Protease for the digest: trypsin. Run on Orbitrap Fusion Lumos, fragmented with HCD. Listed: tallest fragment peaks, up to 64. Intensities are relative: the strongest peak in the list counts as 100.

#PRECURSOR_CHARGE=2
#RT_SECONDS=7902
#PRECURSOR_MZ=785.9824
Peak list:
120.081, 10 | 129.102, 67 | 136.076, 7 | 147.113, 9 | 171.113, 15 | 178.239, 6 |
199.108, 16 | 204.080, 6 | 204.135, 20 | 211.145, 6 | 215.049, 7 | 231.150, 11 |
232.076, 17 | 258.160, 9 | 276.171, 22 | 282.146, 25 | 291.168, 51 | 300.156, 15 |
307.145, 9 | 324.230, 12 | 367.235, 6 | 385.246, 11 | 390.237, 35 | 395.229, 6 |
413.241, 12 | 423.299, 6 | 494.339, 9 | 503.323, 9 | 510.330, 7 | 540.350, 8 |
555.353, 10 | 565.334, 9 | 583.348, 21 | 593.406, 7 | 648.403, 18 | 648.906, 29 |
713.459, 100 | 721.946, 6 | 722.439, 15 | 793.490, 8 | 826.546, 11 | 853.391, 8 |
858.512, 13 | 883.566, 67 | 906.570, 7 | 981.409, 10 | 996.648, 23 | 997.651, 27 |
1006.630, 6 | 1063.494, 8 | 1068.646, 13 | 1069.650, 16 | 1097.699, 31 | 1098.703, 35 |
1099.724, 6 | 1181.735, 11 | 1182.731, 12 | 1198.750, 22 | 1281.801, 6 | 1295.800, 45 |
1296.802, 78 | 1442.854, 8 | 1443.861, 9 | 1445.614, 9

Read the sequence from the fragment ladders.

Precursor m/z 785.9824, charge 2+, neutral mass 1569.950 Da.

y ladder from the C-terminus, baseline water + proton = 19.018:
y1 147.113: +128.095 = K
y2 204.135: +57.022 = G
y3 291.168: +87.033 = S
y4 390.237: +99.069 = V
y5 503.323: +113.086 = L/I
y7 713.459: +210.136 = a gap that could be L/I + P
y8 826.546: +113.087 = L/I
y9 883.566: +57.020 = G
y10 996.648: +113.082 = L/I
y11 1097.699: +101.051 = T
y12 1198.750: +101.051 = T
y13 1295.800: +97.050 = P
y14 1442.854: +147.054 = F
From the final y ion to the full peptide (MH+): 128.10 = K

b fragments, read from the N-terminus, starting with one proton (1.007):
b2 276.171: +275.164 = a gap that could be F + K
b ion 858.512: +582.341 = residues left unassigned
b ion 1068.646: +210.134 = a gap that could be L/I + P
b ion 1181.735: +113.089 = L/I

Combined: KFPTTLGL{210.134}LVSGK. These steps give only the mass of each gap. Each L may be isoleucine.

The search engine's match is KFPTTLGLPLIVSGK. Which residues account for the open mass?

210.134 = PL (calculated 210.137)
The whole peptide comes to 1569.949 Da, against 1569.950 measured.

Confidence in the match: firm
Ion assignments: immonium F at 120.081, y(1)-H2O at 129.102, y(1) at 147.113, int LG at 171.113, int PT at 199.108, y(2) at 204.135, int LP at 211.145, b(2)-H2O at 258.160, b(2) at 276.171, int PTT-H2O at 282.146, y(3) at 291.168, int PTT at 300.156, int LPL at 324.230, int TLGL at 385.246, y(4) at 390.237, int PTTL at 413.241, int PLIV at 423.299, y(5) at 503.323, int PLIVS at 510.330, y(11)-H2O^2 at 540.350, int PTTLGL at 583.348, y(13)^2 at 648.403, y(13)^2+i at 648.906, y(7) at 713.459, y(14)^2 at 721.946, y(8) at 826.546, b(8) at 858.512, y(9) at 883.566, y(10) at 996.648, y(10)+i at 997.651, b(10) at 1068.646, b(10)+i at 1069.650, y(11) at 1097.699, y(11)+i at 1098.703, b(11) at 1181.735, b(11)+i at 1182.731, y(12) at 1198.750, y(13) at 1295.800, y(14) at 1442.854, y(14)+i at 1443.861